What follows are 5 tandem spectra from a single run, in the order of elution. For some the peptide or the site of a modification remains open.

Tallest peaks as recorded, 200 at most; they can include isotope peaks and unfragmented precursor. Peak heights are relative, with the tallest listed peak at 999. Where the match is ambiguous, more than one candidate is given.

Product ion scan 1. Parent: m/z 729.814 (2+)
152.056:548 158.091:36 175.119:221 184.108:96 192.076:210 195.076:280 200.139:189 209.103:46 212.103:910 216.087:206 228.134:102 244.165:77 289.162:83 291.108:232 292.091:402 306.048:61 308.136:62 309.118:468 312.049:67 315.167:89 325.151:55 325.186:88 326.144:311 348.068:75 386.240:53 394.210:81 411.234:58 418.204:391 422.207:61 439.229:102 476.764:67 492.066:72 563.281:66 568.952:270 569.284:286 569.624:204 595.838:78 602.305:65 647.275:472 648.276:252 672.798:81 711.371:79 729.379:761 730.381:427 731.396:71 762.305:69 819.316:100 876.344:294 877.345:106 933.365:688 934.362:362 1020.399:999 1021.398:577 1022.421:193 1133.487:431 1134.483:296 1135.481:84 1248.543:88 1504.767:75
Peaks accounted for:
175.119	y1 +R
289.162	y2 +N
418.204	y3 +E
647.275	y6 +GGD
762.305	y7 +D
819.316	y8 +G
876.344	y9 +G
933.365	y10 +G
1020.399	y11 +S
1133.487	y12 +L
672.798	y14(2+) +PN
212.103	b2 +NP
326.144	b3 +N
439.229	b4 +L
158.091	y1-17
195.076	b2-17
308.136	b3-18
309.118	b3-17
422.207	b4-17
184.108	a2
411.234	a4
200.139	internal-NL-28
228.134	internal-NL
315.167	internal-NLS
325.186	internal-PNL
648.276	y6 M+1
877.345	y9 M+1
934.362	y10 M+1
1021.398	y11 M+1
1134.483	y12 M+1
1135.481	y12 M+2
Peptide: NPNLSGGGDGGDENR
Reliability: firm

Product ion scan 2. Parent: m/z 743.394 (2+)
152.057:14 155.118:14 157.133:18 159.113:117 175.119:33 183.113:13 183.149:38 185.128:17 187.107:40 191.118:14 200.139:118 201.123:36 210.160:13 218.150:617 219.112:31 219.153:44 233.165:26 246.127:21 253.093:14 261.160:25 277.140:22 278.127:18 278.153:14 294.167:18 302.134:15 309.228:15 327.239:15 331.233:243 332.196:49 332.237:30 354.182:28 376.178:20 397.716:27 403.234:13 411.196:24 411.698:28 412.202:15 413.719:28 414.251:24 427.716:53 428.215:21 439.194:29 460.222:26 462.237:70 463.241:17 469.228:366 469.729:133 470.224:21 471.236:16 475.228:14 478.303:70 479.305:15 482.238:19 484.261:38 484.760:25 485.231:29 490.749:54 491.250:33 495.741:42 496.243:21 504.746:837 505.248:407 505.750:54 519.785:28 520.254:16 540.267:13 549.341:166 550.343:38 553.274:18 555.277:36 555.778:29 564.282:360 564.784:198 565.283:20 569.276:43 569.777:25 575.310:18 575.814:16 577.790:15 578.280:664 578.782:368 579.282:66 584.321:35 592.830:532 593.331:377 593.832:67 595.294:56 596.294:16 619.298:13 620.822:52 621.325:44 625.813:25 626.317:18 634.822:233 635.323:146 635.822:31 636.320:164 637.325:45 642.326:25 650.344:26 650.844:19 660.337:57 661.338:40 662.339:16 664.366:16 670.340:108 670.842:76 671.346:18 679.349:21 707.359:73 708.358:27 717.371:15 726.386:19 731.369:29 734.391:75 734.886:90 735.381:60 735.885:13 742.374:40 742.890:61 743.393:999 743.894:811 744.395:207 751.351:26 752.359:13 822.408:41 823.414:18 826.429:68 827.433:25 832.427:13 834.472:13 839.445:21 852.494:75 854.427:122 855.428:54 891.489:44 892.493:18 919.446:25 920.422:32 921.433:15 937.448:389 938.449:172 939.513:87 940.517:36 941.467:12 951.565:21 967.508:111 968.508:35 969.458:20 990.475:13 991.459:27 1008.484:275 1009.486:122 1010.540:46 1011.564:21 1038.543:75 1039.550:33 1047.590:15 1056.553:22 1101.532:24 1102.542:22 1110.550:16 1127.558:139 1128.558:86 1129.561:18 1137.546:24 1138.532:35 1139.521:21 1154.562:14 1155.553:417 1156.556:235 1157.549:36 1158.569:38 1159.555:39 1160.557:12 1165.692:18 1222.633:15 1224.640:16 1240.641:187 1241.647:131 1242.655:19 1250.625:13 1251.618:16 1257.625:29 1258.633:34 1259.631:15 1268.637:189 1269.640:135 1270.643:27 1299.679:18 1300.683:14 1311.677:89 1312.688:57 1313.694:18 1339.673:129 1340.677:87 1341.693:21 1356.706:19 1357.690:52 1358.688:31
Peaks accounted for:
218.150	y2 +AK
331.233	y3 +L
478.303	y4 +F
549.341	y5 +A
664.366	y6 +D
834.472	y8 +GL
891.489	y9 +G
1047.590	y10 +R
592.830	y11(2+) +H
1299.679	y12 +D
650.344	y12(2+)
187.107	b2 +SV
302.134	b3 +D
439.194	b4 +H
595.294	b5 +R
937.448	b9
469.228	b9(2+)
1008.484	b10 +A
504.746	b10(2+)
1155.553	b11 +F
578.280	b11(2+)
1268.637	b12 +L
634.822	b12(2+)
1339.673	b13 +A
670.340	b13(2+)
200.139	y2-18
201.123	y2-17
584.321	y11-17(2+)
919.446	b9-18
920.422	b9-17
460.222	b9-18(2+)
990.475	b10-18
991.459	b10-17
495.741	b10-18(2+)
1137.546	b11-18
1138.532	b11-17
569.276	b11-18(2+)
1250.625	b12-18
1251.618	b12-17
625.813	b12-18(2+)
159.113	a2
411.196	a4
1127.558	a11
1240.641	a12
1311.677	a13
734.391	precursor-18(2+)
734.886	precursor-17(2+)
743.393	precursor(2+)
157.133	internal-LA-28
185.128	internal-LA
191.118	internal-AF-28
219.112	internal-AF
233.165	internal-FL-28
253.093	internal-DH
261.160	internal-FL
294.167	internal-HR
332.196	internal-AFL
403.234	internal-AFLA
219.153	y2 M+1
332.237	y3 M+1
469.729	b9(2+) M+1
479.305	y4 M+1
496.243	b10-18(2+) M+1
505.248	b10(2+) M+1
505.750	b10(2+) M+2
550.343	y5 M+1
569.777	b11-18(2+) M+1
578.782	b11(2+) M+1
579.282	b11(2+) M+2
593.331	y11(2+) M+1
593.832	y11(2+) M+2
596.294	b5 M+1
626.317	b12-18(2+) M+1
635.323	b12(2+) M+1
635.822	b12(2+) M+2
650.844	y12(2+) M+1
670.842	b13(2+) M+1
671.346	b13(2+) M+2
735.381	precursor-17(2+) M+1
735.885	precursor-17(2+) M+2
743.894	precursor(2+) M+1
744.395	precursor(2+) M+2
892.493	y9 M+1
921.433	b9-17 M+1
938.449	b9 M+1
1009.486	b10 M+1
1128.558	a11 M+1
1129.561	a11 M+2
1156.556	b11 M+1
1157.549	b11 M+2
1241.647	a12 M+1
1242.655	a12 M+2
1269.640	b12 M+1
1270.643	b12 M+2
1300.683	y12 M+1
1312.688	a13 M+1
1313.694	a13 M+2
1340.677	b13 M+1
Peptide: SVDHRGGLDAFLAK
Reliability: firm

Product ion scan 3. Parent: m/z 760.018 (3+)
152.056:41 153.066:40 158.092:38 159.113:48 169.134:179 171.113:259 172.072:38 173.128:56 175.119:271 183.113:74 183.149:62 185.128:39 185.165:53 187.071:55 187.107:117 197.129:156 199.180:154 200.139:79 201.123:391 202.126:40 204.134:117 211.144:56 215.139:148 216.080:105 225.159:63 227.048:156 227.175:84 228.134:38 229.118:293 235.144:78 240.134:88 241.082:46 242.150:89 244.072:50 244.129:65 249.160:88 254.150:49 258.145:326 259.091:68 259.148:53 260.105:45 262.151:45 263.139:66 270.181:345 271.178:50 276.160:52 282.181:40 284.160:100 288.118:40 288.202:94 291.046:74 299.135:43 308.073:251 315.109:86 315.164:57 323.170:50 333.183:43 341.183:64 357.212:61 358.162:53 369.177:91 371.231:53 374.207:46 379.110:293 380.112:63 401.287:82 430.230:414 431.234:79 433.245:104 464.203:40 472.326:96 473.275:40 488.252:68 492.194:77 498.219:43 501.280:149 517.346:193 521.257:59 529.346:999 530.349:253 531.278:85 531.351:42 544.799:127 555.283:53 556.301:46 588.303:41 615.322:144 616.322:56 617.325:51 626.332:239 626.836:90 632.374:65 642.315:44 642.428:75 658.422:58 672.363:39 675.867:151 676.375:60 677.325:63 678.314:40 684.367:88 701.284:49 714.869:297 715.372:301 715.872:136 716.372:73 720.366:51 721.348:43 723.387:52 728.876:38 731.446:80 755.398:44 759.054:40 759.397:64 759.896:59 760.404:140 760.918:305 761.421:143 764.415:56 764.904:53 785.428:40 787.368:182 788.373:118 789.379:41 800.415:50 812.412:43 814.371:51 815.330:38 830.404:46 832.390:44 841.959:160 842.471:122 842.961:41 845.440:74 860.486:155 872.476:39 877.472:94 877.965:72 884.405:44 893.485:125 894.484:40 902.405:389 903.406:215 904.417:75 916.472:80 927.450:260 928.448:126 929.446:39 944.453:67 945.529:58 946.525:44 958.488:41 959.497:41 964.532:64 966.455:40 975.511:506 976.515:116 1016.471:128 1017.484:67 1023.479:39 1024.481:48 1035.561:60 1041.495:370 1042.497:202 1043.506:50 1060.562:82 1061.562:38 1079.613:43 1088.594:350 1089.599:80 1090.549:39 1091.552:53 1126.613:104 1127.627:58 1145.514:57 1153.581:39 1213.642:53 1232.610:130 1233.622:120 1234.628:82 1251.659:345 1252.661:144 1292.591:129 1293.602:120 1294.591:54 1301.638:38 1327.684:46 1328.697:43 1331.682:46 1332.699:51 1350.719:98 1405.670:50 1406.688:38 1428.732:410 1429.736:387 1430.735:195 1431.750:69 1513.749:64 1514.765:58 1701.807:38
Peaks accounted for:
677.325	y5
1016.471	y8 +NPQ
1145.514	y9 +E
1292.591	y10 +F
1405.670	y11 +I
832.390	y13(2+) +EE
229.118	b2 +VE
358.162	b3 +E
787.368	y6-18
498.219	b5-18
201.123	a2
202.126	a2 M+1
788.373	y6-18 M+1
789.379	y6-18 M+2
1293.602	y10 M+1
Peptide: VEEGTVEEIFENPQHEYTK
Reliability: fair
Further peaks fit a co-eluting peptide: YPLVDGQGNFGNIDGDNPAASR (3+, m/z 759.69): y1 175.119, y2 262.151, b3 374.207, b4 473.275, y5 501.280, b5 588.303, y6 615.322, b8 830.404, b9 944.453

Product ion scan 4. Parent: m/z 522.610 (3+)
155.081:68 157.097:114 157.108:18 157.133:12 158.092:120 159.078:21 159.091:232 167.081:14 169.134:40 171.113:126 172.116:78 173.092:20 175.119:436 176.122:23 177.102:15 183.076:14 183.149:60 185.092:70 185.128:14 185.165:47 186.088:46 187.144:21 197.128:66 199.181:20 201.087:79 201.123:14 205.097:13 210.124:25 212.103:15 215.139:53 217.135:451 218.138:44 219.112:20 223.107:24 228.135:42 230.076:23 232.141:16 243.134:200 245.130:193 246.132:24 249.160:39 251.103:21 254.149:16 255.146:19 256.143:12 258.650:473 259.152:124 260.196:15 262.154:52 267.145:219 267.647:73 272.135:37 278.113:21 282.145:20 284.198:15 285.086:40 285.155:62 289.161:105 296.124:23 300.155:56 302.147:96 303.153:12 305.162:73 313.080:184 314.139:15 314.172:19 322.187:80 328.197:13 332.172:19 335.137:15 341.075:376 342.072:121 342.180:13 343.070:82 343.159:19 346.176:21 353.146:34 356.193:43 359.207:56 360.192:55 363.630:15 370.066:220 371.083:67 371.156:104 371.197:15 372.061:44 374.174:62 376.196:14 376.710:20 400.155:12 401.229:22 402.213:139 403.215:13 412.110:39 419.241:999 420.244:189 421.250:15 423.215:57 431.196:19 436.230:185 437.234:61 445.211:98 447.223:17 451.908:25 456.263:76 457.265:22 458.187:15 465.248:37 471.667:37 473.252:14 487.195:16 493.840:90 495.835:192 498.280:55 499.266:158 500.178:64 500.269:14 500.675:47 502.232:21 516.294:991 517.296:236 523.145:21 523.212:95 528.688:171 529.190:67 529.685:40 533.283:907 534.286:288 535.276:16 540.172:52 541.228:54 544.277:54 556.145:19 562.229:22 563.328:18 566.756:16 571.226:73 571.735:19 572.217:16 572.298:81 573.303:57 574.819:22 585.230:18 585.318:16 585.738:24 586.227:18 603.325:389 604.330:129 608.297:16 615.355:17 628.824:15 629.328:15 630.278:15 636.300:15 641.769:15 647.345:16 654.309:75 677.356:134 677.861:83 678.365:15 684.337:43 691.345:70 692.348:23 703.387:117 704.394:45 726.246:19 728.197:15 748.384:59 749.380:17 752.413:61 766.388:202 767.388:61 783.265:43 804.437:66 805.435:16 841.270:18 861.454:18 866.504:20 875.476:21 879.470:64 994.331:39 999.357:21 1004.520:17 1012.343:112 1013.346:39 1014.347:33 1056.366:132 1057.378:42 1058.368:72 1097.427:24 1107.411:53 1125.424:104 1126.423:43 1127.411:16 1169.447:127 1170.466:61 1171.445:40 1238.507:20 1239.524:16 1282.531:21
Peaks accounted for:
175.119	y1 +R
232.141	y2 +G
289.161	y3 +G
436.230	y4 +F
533.283	y5 +P
267.145	y5(2+)
703.387	y7 +GL
804.437	y8 +T
875.476	y9 +A
245.130	b2 +MI
374.174	b3 +E
445.211	b4 +A
544.277	b5 +V
691.345	b6 +F
157.108	y1-18
158.092	y1-17
272.135	y3-17
217.135	a2
346.176	a3
282.145	internal-EAV-18
300.155	internal-EAV
302.147	internal-PFG
314.172	internal-IEA
447.223	internal-EAVF
176.122	y1 M+1
218.138	a2 M+1
246.132	b2 M+1
267.647	y5(2+) M+1
303.153	internal-PFG M+1
437.234	y4 M+1
534.286	y5 M+1
692.348	b6 M+1
704.394	y7 M+1
805.435	y8 M+1
Peptide: MIEAVFATGLPFGGR
Reliability: firm

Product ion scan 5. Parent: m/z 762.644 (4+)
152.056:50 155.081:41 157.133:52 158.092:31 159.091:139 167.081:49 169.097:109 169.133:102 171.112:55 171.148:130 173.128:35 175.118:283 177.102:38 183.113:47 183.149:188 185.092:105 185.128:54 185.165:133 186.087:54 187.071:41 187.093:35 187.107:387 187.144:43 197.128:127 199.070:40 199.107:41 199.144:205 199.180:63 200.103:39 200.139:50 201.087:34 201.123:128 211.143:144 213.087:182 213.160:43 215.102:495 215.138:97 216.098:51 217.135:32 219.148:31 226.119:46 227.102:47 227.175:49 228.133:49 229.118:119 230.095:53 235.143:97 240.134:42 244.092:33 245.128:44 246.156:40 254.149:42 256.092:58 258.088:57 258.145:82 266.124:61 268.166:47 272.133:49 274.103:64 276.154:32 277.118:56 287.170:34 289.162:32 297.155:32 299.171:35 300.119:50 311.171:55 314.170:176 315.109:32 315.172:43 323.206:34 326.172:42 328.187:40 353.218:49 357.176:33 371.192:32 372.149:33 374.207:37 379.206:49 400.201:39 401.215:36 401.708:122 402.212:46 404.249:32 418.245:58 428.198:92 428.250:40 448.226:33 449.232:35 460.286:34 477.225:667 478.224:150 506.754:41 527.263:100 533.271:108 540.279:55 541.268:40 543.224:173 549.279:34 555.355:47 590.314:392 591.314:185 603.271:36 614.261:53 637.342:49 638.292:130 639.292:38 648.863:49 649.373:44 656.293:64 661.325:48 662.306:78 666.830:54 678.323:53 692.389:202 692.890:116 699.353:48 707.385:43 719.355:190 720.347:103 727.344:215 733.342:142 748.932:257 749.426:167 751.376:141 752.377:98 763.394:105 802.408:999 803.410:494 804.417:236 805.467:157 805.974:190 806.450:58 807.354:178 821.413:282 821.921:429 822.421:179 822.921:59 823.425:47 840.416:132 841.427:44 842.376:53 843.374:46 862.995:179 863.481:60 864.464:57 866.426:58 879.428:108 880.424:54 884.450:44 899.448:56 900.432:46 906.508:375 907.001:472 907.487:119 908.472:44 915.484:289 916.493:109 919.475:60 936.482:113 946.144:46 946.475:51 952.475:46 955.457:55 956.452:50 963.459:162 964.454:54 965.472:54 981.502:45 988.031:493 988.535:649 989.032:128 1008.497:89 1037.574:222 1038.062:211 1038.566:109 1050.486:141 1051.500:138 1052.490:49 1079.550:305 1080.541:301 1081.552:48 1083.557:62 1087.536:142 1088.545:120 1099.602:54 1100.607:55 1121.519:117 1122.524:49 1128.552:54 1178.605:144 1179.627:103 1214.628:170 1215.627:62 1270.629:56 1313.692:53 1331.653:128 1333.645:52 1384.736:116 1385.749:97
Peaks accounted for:
276.154	y2 +EK
404.249	y3 +K
802.408	y6 +PDW
401.708	y6(2+)
915.484	y7 +I
1099.602	y9 +AL
1214.628	y10 +D
1384.736	y12 +GL
821.413	y14(2+) +PC[+57.0215]
274.103	b3 +GSE
638.292	b7
751.376	b8 +I
864.464	b9 +L
1008.497	b11 +SG
1079.550	b12 +A
540.279	b12(2+)
1178.605	b13 +V
258.145	y2-18
1083.557	y20-18(2+)
256.092	b3-18
637.342	b14-18(2+)
216.098	internal-SGA
228.133	internal-VGA
266.124	internal-GAH
315.109	internal-PC[+57.0215]G
326.172	internal-LDP
328.187	internal-VLD
357.176	internal-EVGA
379.206	internal-GAHI
428.198	internal-PC[+57.0215]GL
527.263	internal-PDWK
543.224	internal-PC[+57.0215]GLD
614.261	internal-PC[+57.0215]GLDA
159.091	Imm-W
402.212	y6(2+) M+1
639.292	b7 M+1
752.377	b8 M+1
803.410	y6 M+1
804.417	y6 M+2
821.921	y14(2+) M+1
822.421	y14(2+) M+2
822.921	y14(2+) M+3
916.493	y7 M+1
1100.607	y9 M+1
1215.627	y10 M+1
1385.749	y12 M+1
Peptide: GSEVGAHILSGAVLDPC[+57.0215]GLDALIPDWKEK
Reliability: good

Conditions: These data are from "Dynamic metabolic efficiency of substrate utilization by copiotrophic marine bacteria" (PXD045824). Organisms in this study: Alteromonas macleodii and Ruegeria pomeroyi DSS-3. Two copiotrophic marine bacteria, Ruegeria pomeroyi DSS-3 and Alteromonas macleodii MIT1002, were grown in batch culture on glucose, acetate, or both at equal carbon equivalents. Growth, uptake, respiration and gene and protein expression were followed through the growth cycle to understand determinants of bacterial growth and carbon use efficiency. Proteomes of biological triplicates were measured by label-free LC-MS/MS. Recorded for this sample: strain: DSS-3; material: cells; medium: glucose + acetate. The peptides result from digestion with trypsin. MS/MS acquired on Orbitrap Fusion.